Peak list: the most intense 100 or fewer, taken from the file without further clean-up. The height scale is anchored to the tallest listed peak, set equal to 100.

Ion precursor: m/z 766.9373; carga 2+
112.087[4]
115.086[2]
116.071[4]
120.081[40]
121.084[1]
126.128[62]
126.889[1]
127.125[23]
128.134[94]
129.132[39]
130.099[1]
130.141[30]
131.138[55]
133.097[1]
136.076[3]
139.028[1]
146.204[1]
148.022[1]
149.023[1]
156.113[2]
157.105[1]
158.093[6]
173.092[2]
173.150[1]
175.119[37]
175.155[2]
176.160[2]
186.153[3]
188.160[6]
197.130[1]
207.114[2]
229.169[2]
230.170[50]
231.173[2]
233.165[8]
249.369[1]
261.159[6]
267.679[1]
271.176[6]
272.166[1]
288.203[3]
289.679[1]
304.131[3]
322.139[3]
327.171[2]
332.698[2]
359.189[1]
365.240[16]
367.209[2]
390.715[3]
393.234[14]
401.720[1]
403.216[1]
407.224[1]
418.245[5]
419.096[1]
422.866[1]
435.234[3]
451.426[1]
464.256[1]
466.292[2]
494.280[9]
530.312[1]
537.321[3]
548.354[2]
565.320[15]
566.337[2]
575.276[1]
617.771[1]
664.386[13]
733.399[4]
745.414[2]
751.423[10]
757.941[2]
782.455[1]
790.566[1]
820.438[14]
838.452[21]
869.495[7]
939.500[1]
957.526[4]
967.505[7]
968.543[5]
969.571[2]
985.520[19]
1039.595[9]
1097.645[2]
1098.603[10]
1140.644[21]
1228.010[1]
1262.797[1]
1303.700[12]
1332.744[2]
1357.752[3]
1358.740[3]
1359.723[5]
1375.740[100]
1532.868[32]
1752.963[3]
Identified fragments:
imm R-NH3	112.087
imm F	120.081
imm F 13C	121.084
reporter	126.128
reporter	127.125
reporter	128.134
reporter	129.132
reporter	130.141
reporter	131.138
imm Y	136.076
y1-NH3	158.093
TA internal	173.092
y1	175.119
whole tag	230.170
whole tag 13C	231.173
FI-CO internal	233.165
FI internal	261.159
y2-NH3	271.176
y2	288.203
SSF-H2O internal	304.131
SSF internal	322.139
a1	365.240
b1	393.234
y3-NH3	418.245
a2	466.292
b2	494.280
a3	537.321
y4	548.354
b3	565.320
b4	664.386
b5	751.423
precursor-H2O²⁺	757.941
y6	782.455
b6-H2O	820.438
b6	838.452
y7	869.495
a7	957.526
b7-H2O	967.505
b7	985.520
y9	1039.595
b8	1098.603
y10	1140.644
precursor	1532.868
Candidate: (tmt)-YTAVSSFIFLR
Assignment confidence: confident
Mods: a TMT 6/10/11-plex tag on the N-terminus
Chemical formula: C71[13C]4H114N15[15N]O18
Precursor mass error: -0.1 ppm
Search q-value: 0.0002
Species: Mus musculus
Order not fixed by the main ion series: none

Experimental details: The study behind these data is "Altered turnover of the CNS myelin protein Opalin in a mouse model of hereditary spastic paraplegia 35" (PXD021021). Sample organism: Mus musculus. Sample details: material: brain myelin; mixed conditions: wild type and FA2H knockout at 6, 13 and 17 months. Proteins were cut into peptides with trypsin. Acquisition was done on LTQ Orbitrap Velos. Charge deconvolution was applied to those fragments whose charge was readable.